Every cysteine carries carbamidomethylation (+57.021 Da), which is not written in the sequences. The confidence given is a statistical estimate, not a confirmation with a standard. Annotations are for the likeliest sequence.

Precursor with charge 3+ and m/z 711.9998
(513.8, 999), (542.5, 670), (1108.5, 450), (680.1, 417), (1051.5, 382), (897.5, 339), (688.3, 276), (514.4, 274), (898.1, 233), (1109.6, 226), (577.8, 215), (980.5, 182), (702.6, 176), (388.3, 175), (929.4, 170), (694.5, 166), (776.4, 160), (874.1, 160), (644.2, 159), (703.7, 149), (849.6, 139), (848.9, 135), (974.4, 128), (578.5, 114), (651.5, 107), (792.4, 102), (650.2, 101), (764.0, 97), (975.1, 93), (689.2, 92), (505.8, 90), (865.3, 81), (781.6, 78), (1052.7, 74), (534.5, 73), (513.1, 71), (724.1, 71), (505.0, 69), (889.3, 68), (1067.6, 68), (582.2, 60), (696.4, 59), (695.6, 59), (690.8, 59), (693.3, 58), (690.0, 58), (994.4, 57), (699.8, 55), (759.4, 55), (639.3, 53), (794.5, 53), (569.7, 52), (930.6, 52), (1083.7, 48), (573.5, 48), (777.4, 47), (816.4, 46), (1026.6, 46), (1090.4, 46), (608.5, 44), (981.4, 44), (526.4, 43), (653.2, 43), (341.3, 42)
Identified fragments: 388.3 (y4), 688.3 (y7), 759.4 (y8), 816.4 (y9), 929.4 (y10), 513.8 (y11 2+), 542.5 (y12 2+), 577.8 (y13 2+), 651.5 (y14 2+), 680.1 (y15 2+), 764.0 (y17 2+), 792.4 (y18 2+), 848.9 (y19 2+), 897.5 (y20 2+), 974.4 (y22 2+), 341.3 (b4), 776.4 (b9), 980.5 (b11), 1051.5 (b12), 526.4 (b12 2+), 1108.5 (b13), 874.1 (b20 2+), 689.2 (y7 M+1), 777.4 (b9 M+1), 930.6 (y10 M+1), 981.4 (b11 M+1), 1052.7 (b12 M+1), 1109.6 (b13 M+1)
Best hit: GEPGPP(ox)GPAGFAGPP(ox)GADGQPGAK(ox), probability 45% or GEPGP(ox)PGPAGFAGPP(ox)GADGQPGAK(ox), probability 20% or GEPGPPGP(ox)AGFAGPP(ox)GADGQPGAK(ox), probability 10% or GEP(ox)GPPGPAGFAGPP(ox)GADGQPGAK(ox), probability 10% or anything else, probability 15%
The fragments leave the site open.
From protein: Collagen alpha-1(I) chain (COL1A1, P02452) | Residues: 803-826

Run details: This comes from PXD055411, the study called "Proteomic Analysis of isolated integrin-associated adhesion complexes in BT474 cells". Sample species: Homo sapiens. Experimental condition: strain: BT474; material: isolated integrin-associated adhesion complexes. The mass spectrometer was LTQ FT. Fragments were measured at unit resolution, so match them within 0.5 m/z.